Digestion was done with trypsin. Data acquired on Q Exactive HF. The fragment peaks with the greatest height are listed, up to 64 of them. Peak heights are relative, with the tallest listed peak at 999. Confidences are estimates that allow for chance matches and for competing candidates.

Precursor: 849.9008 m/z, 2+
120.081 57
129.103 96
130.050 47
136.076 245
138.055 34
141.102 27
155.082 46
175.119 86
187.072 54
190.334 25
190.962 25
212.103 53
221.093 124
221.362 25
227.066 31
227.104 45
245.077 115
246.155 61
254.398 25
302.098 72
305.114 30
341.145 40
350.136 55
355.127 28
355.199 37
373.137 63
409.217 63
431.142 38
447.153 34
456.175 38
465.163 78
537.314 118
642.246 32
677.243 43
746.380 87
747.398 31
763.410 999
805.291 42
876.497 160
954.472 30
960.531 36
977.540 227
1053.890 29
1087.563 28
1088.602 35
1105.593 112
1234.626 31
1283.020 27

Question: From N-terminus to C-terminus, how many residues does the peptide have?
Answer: Number of residues: 14.

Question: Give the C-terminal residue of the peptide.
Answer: Arginine (R).

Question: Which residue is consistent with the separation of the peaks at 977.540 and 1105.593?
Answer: Peak-to-peak difference 128.053; matches glutamine (Q), residue mass 128.059.

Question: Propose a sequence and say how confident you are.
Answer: YGEDEQTIPEKYAR
Confidence: very high
Competing matches: n/a

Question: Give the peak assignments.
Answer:
763.410: y6
136.076: immonium Y
977.540: y8
876.497: y7
221.093: b2
537.314: y4
245.077: internal ED
1105.593: y9
746.380: y6-NH3
175.119: y1
465.163: b4
302.098: internal GED
409.217: y3
373.137: internal DEQ
246.155: y2
350.136: b3
187.072: internal GE
227.104: internal PE
805.291: b7-H2O
431.142: internal GEDE
355.199: internal PEK
960.531: y8-NH3
447.153: b4-H2O
1234.626: y10
227.066: internal ED-H2O
355.127: internal DEQ-H2O

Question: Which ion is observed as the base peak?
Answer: The ion y6 gives the peak at m/z 763.410; it corresponds to the last 6 residues (PEKYAR), charge 1+.

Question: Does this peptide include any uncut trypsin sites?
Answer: After K11; 1 in total.

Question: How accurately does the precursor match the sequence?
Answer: The calculated value is m/z 849.9021, and the resulting error is -1.5 ppm.